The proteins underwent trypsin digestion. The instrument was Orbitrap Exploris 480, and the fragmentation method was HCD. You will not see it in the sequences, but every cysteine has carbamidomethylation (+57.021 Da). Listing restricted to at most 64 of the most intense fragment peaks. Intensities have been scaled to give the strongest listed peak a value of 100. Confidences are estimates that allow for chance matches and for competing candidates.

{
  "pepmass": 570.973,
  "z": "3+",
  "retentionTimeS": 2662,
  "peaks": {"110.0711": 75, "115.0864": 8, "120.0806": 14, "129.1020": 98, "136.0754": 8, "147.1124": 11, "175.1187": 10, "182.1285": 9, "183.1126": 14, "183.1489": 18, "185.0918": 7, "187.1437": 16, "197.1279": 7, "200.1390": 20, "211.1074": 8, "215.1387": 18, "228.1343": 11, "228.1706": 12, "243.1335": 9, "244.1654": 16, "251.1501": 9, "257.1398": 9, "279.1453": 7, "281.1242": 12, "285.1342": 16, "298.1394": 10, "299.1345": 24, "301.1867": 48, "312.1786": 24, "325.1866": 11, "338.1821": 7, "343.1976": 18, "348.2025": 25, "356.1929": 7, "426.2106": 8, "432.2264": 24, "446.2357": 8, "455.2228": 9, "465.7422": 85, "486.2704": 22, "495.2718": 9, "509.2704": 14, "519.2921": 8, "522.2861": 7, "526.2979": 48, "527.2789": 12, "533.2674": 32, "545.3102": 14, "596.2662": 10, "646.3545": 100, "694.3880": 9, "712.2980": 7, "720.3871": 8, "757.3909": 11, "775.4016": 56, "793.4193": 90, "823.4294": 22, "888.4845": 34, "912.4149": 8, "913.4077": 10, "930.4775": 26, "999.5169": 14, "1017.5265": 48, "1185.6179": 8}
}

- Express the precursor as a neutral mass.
  The m/z less the proton mass (1.00728), all multiplied by 3, is 1709.897 Da.

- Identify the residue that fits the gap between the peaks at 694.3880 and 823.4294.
  The residue matching the gap of 129.0414 is glutamate (E), residue mass 129.0426.

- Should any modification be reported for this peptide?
  No modifications to list.

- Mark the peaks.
  147.1124 [y1], 244.1654 [y2], 301.1867 [y3], 432.2264 [y4], 545.3102 [y5], 646.3545 [y6], 775.4016 [y7], 888.4845 [y8], 1017.5265 [y9], 509.2704 [y9^2], 1185.6179 [y11], 228.1706 [b2], 526.2979 [b5], 312.1786 [b6^2], 694.3880 [b7], 823.4294 [b8], 129.1020 [y1-H2O], 757.3909 [y7-H2O], 999.5169 [y9-H2O], 281.1242 [int PSN-H2O], 298.1394 [int PAE], 299.1345 [int PSN], 596.2662 [int PSNPAE]

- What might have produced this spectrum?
  VKPSNPAELETLMGPK (very strong)